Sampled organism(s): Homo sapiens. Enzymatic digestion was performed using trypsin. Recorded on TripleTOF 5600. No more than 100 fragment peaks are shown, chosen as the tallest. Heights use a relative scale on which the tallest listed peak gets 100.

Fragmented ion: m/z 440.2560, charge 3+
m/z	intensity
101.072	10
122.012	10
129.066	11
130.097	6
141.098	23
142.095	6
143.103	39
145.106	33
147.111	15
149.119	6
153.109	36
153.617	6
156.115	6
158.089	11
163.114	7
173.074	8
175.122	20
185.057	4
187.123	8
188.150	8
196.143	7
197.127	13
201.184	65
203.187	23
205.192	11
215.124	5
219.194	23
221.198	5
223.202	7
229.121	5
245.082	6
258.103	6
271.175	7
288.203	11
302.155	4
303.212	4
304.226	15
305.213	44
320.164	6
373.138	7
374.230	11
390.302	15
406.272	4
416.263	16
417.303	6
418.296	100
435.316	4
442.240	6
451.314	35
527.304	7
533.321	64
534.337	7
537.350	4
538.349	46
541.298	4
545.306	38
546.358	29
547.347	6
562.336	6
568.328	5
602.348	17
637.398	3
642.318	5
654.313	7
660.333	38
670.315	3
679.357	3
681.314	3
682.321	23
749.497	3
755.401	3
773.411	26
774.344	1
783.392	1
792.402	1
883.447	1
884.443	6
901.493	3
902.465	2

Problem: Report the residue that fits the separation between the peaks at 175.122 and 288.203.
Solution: The spacing comes out at 113.081. That corresponds to leucine or isoleucine (L/I), residue mass 113.084.

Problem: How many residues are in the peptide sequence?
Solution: Number of residues: 8.

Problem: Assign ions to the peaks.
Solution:
m/z 101.072: immonium Q
m/z 175.122: y1
m/z 271.175: y2-NH3
m/z 288.203: y2
m/z 305.213: whole tag
m/z 373.138: DEQ internal
m/z 390.302: a1
m/z 416.263: y3
m/z 418.296: b1
m/z 442.240: y7-H2O²⁺
m/z 545.306: y4
m/z 546.358: b2
m/z 642.318: y5-H2O
m/z 660.333: y5
m/z 755.401: y6-H2O
m/z 773.411: y6
m/z 884.443: y7-NH3

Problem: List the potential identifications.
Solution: [iTRAQ8plex]-LQIDEQLR
Reliability: good

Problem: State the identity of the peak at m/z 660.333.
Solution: Ion: y5. m/z: 660.333. Corresponds to the last 5 residues (DEQLR), charge 1+.

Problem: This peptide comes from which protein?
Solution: RNA-binding protein FXR1 (FXR1, P51114), residues 369 to 376; number of other genes with the same peptide: 2.

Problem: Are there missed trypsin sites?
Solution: Missed cleavages: none.